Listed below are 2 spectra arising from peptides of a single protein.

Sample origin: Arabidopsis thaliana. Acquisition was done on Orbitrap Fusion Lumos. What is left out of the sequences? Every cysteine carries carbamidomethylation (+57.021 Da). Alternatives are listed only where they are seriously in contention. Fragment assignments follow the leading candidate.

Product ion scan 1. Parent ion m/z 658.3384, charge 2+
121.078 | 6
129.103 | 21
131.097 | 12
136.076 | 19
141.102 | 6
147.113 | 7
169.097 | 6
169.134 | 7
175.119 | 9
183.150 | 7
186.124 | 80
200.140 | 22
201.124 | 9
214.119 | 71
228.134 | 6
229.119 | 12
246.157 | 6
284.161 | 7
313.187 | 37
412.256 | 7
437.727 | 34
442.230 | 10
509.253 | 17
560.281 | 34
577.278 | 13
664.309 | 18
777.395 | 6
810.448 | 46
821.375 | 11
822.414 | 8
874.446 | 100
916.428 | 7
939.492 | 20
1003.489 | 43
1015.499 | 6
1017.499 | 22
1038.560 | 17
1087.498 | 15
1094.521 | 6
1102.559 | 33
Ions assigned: y1 at 175.119 | a2 at 186.124 | int IS at 201.124 | b2 at 214.119 | int VE at 229.119 | y2 at 246.157 | b3 at 313.187 | y8^2 at 437.727 | b4 at 442.230 | y5 at 577.278 | y6 at 664.309 | y7 at 777.395 | y8-CH4SO at 810.448 | y8 at 874.446 | y9-CH4SO at 939.492 | y9 at 1003.489 | y10-CH4SO at 1038.560 | y10 at 1102.559
Putative IDs:
1. NVVEPISPM[Oxidation]SAR [99%]

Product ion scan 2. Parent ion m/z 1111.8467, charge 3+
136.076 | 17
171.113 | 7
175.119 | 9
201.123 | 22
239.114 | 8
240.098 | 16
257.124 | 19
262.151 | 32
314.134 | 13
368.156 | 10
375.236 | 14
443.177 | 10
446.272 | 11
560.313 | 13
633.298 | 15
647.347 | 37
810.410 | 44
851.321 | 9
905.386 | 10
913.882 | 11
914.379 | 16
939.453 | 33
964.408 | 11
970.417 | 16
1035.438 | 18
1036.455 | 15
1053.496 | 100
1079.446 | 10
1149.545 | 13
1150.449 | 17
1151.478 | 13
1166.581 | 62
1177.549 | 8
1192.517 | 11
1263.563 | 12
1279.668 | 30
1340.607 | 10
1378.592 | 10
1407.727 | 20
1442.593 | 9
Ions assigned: immonium Y at 136.076 | y1 at 175.119 | a2 at 201.123 | int QQ at 257.124 | y2 at 262.151 | int PTD at 314.134 | y3 at 375.236 | int PTDE at 443.177 | y4 at 446.272 | y5 at 560.313 | y6 at 647.347 | y7 at 810.410 | b8-H2O at 914.379 | y8 at 939.453 | y9 at 1053.496 | b9 at 1079.446 | y10-NH3 at 1149.545 | y10 at 1166.581 | b10 at 1192.517 | b11 at 1263.563 | y11 at 1279.668 | b12 at 1378.592 | y12 at 1407.727
Putative IDs:
1. DIPTDEFNM[Oxidation]LADYEQQQLLNEYSNALSR [99%]

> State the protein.
Zinc finger CCCH domain-containing protein 30 (At2g41900, P93755).

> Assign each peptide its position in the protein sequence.
DIPTDEFNMLADYEQQQLLNEYSNALSR (446-473), NVVEPISPMSAR (560-571).

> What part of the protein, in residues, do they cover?
Sequence coverage: 40/716 residues, 6%.